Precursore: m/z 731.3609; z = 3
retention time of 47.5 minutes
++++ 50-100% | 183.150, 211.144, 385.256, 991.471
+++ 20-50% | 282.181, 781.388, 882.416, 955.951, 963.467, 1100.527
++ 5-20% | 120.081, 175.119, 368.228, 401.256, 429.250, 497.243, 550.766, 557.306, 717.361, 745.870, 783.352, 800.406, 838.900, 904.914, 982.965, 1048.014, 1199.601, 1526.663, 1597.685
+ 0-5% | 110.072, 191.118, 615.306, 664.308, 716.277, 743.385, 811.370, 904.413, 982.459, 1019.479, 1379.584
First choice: PLAFSDAGPHVHYGWGDPIR
Confidence: very strong, 99%
Runners-up: none
Mods: none; Mass error: +0.4 ppm; Matched intensity: 93%; Observed mass: 2191.061 Da; Order taken from the database: P9-H10, G16-D17, P18-I19
Assigned peaks:
385.256	y3
183.150	a2
991.471	y18^2
211.144	b2
282.181	b3
882.416	y16^2
1100.527	y9
955.951	y17^2
781.388	y14^2
963.467	y8
800.406	y7
1048.014	y19^2
175.119	y1
745.870	y13^2
717.361	y12^2
838.900	y15^2
1199.601	y10
401.256	a4
904.914	b17^2 M+1
982.965	y18-17^2
550.766	y9^2
120.081	immonium F
368.228	y3-17
557.306	y5
429.250	b4
497.243	b10^2
110.072	immonium H
982.459	y18-18^2
615.306	b12^2
904.413	b17^2
743.385	y6

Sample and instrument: Sample species: Homo sapiens. The sample was digested using trypsin. MS2 fragmentation method: HCD.